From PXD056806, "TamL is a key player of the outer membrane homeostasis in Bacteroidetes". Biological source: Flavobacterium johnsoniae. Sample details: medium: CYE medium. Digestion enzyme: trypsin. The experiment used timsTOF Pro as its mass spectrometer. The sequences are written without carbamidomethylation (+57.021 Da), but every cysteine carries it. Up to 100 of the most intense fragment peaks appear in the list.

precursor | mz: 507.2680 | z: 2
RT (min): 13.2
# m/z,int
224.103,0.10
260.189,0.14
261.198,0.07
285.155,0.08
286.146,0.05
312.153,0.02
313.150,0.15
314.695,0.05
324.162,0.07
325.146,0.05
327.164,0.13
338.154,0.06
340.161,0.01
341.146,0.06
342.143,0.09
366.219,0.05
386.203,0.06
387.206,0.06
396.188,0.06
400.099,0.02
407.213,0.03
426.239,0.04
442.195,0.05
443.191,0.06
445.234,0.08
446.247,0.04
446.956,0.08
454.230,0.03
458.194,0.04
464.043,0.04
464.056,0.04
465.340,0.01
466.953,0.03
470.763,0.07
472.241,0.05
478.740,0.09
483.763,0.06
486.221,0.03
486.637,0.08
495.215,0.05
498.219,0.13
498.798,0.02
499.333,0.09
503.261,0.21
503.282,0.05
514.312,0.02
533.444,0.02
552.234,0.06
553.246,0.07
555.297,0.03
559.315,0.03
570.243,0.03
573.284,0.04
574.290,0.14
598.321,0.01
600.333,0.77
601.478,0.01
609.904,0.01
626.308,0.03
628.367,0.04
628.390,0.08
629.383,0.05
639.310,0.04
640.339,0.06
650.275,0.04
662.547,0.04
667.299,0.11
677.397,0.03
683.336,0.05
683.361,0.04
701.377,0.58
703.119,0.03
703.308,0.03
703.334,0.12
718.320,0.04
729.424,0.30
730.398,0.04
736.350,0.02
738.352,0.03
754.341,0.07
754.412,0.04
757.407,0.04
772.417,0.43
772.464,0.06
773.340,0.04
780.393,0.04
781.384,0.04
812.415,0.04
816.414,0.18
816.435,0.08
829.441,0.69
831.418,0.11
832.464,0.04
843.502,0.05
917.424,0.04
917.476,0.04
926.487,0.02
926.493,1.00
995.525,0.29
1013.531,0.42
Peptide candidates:
#1 SPGATPQDIK: firm, 99%
Chemical formula: C43H72N12O16; Explained intensity: 49%; Bonds covered: 8 of 9; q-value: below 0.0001; Observed mass: 1012.521 Da; Stretches of unproven order: I9-K10
Annotation: 224.103 b_3-18, 285.155 a_4, 313.150 b_4, 327.164 int TPQ, 341.146 int PQD, 396.188 b_5-18, 442.195 int TPQD, 454.230 int PQDI, 503.282 y_4, 600.333 y_5, 639.310 b_7, 701.377 y_6, 754.341 b_8, 754.412 y_7-18, 772.417 y_7, 812.415 y_8-17, 829.441 y_8, 926.493 y_9, 1013.531 prec